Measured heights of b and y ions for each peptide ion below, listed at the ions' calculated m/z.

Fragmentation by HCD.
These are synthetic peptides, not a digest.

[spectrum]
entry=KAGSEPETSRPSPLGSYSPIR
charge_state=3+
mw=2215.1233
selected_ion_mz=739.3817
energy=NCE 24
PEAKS
175.119	7 "y1"
200.139	9 "b2"
257.161	2 "b3"
344.193	3 "b4"
473.235	24 "b5"
522.259	13 "b10^2"
614.302	4 "b12^2"
699.331	4 "b7"
708.883	2 "y13^2"
719.370	3 "b14^2"
722.383	2 "y6"
747.881	5 "b15^2"
759.407	11 "y14^2"
779.405	2 "y7"
791.397	3 "b16^2"
823.928	3 "y15^2"
872.455	100 "y16^2"
916.445	5 "b18^2"
936.976	10 "y17^2"
980.492	8 "y18^2"
989.541	3 "y9"
1009.003	57 "y19^2"
1021.513	8 "b20^2"
1044.521	86 "y20^2"
1173.626	7 "y11"

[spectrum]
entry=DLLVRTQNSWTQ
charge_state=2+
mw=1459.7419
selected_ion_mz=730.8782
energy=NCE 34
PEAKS
147.076	79 "y1"
229.118	95 "b2"
248.124	75 "y2"
342.202	49 "b3"
434.203	4 "y3"
441.271	8 "b4"
470.764	6 "b8^2"
514.280	12 "b9^2"
597.372	31 "b5"
657.844	6 "b11^2"
673.365	59 "y11^2"
698.420	8 "b6"
826.478	31 "b7"
940.521	59 "b8"
1020.486	23 "y8"
1027.553	100 "b9"
1119.554	20 "y9"
1213.632	44 "b10"
1232.638	7 "y10"
1314.680	19 "b11"

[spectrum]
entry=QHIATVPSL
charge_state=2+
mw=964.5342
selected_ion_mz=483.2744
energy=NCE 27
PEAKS
110.071	1 "immonium H"
132.102	14 "y1"
219.134	10 "y2"
266.125	7 "b2"
316.187	100 "y3"
374.211	2 "b7^2"
379.209	12 "b3"
415.255	2 "y4"
450.246	4 "b4"
551.294	13 "b5"
587.340	3 "y6"
650.362	45 "b6"
834.447	5 "b8"

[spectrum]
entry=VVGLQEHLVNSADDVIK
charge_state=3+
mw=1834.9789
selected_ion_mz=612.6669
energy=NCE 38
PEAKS
147.113	100 "y1"
199.144	58 "b2"
256.166	23 "b3"
260.197	65 "y2"
359.265	19 "y3"
474.292	25 "y4"
589.319	15 "y5"
605.825	14 "y11^2"
660.356	10 "y6"
734.376	5 "y13^2"
747.388	15 "y7"
819.428	29 "y15^2"
861.431	37 "y8"
876.494	8 "b8"
960.500	45 "y9"
1073.584	20 "y10"
1210.643	19 "y11"

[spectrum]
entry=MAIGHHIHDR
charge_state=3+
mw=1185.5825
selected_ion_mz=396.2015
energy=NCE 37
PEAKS
175.119	100 "y1"
203.085	16 "b2"
214.106	3 "y3^2"
290.146	18 "y2"
339.178	28 "y5^2"
407.707	13 "y6^2"
427.205	66 "y3"
436.218	8 "y7^2"
492.760	6 "y8^2"
528.278	2 "y9^2"
540.289	79 "y4"
677.348	94 "y5"
814.407	6 "y6"
871.428	18 "y7"

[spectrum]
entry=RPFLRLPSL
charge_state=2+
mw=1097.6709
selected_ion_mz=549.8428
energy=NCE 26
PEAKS
132.102	13 "y1"
219.134	7 "y2"
316.187	31 "y3"
335.711	16 "b5^2"
392.253	16 "b6^2"
429.271	9 "y4"
471.792	12 "y8^2"
484.295	19 "b8^2"
670.415	7 "b5"
845.524	6 "y7"
942.577	100 "y8"

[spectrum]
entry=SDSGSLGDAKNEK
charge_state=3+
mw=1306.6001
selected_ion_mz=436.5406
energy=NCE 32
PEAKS
147.113	54 "y1"
203.066	61 "b2"
295.169	10 "y5^2"
381.193	18 "y7^2"
390.198	33 "y3"
437.735	23 "y8^2"
481.251	8 "y9^2"
509.762	19 "y10^2"
518.293	7 "y4"
553.278	31 "y11^2"
589.330	45 "y5"
704.357	24 "y6"
761.379	100 "y7"
874.463	9 "y8"

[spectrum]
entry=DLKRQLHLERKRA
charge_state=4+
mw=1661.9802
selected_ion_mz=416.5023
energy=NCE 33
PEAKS
229.118	2 "b2"
257.161	2 "b4^2"
265.680	4 "y4^2"
303.851	4 "y7^3"
321.190	2 "b5^2"
330.201	1 "y5^2"
377.732	1 "b6^2"
384.232	1 "y9^3"
386.743	14 "y6^2"
430.586	6 "b10^3"
436.265	18 "y10^3"
446.262	3 "b7^2"
455.272	34 "y7^2"
473.284	32 "b11^3"
478.964	100 "y11^3"
511.815	5 "y8^2"
513.314	1 "b4"
516.658	13 "y12^3"
575.844	4 "y9^2"
645.375	2 "b10^2"
709.423	1 "b11^2"

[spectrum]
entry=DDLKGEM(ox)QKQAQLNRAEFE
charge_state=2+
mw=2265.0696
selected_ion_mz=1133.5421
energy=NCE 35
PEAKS
148.060	18 "y1"
231.061	58 "b2"
295.129	26 "y2"
344.145	34 "b3"
529.262	42 "b5"
651.310	28 "y5"
658.304	37 "b6"
765.353	58 "y6"
878.437	55 "y7"
921.960	18 "b16^2"
1006.495	33 "y8"
1077.532	100 "y9"

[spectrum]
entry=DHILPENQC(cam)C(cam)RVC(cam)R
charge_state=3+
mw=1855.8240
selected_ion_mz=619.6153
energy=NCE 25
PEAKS
175.119	3 "y1"
253.093	52 "b2"
366.177	38 "b3"
479.261	15 "b4"
576.745	7 "y8^2"
641.266	2 "y9^2"
689.792	100 "y10^2"
746.334	83 "y11^2"
802.876	93 "y12^2"

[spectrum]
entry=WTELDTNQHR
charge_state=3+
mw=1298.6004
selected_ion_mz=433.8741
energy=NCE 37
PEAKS
156.593	5 "y2^2"
175.119	100 "y1"
277.643	8 "y4^2"
288.134	5 "b2"
312.178	55 "y2"
328.167	16 "y5^2"
385.681	14 "y6^2"
417.177	1 "b3"
440.236	44 "y3"
442.223	8 "y7^2"
554.279	50 "y4"
655.327	79 "y5"
770.354	86 "y6"
883.438	37 "y7"
1012.481	3 "y8"

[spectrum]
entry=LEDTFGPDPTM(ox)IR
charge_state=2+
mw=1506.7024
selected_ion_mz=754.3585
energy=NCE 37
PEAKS
175.119	15 "y1"
243.134	48 "b2"
288.203	8 "y2"
358.161	23 "b3"
423.213	5 "y7^2"
435.238	3 "y3"
451.724	3 "y8^2"
459.209	9 "b4"
536.286	3 "y4"
606.277	1 "b5"
633.339	100 "y5"
748.366	5 "y6"
845.419	18 "y7"
902.440	33 "y8"
1049.508	8 "y9"
1150.556	2 "y10"
1265.583	3 "y11"

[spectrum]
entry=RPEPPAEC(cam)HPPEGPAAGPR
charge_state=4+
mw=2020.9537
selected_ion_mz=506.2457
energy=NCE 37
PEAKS
165.100	4 "y3^2"
175.119	25 "y1"
254.161	47 "b2"
272.172	11 "y2"
284.664	18 "y6^2"
329.193	38 "y3"
383.204	83 "b3"
400.230	100 "y4"
426.222	7 "y9^2"
471.267	87 "y5"
474.749	22 "y10^2"
480.257	42 "b4"
537.743	23 "b9^2"
568.320	8 "y6"
586.269	11 "b10^2"
625.342	17 "y7"
648.346	12 "b6"
699.317	19 "b12^2"
727.828	68 "b13^2"
754.384	7 "y8"
771.860	6 "y15^2"
777.389	11 "b7"
851.437	20 "y9"
937.420	17 "b8"
948.490	56 "y10"
1074.479	54 "b9"

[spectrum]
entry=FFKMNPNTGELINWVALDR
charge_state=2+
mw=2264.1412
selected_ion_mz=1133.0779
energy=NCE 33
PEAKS
175.119	44 "y1"
290.146	15 "y2"
295.144	22 "b2"
403.230	17 "y3"
423.239	25 "b3"
474.267	52 "y4"
554.280	74 "b4"
573.336	25 "y5"
668.323	73 "b5"
759.415	20 "y6"
765.375	5 "b6"
799.420	8 "y14^2"
856.442	8 "y15^2"
873.458	47 "y7"
879.418	5 "b7"
980.466	5 "b8"
986.009	32 "y17^2"
1059.544	7 "y18^2"
1099.626	26 "y9"
1166.530	4 "b10"
1228.668	11 "y10"
1279.614	2 "b11"
1285.690	41 "y11"
1386.738	20 "y12"
1392.698	4 "b12"
1500.781	14 "y13"
1597.833	100 "y14"
1711.876	22 "y15"
1842.917	8 "y16"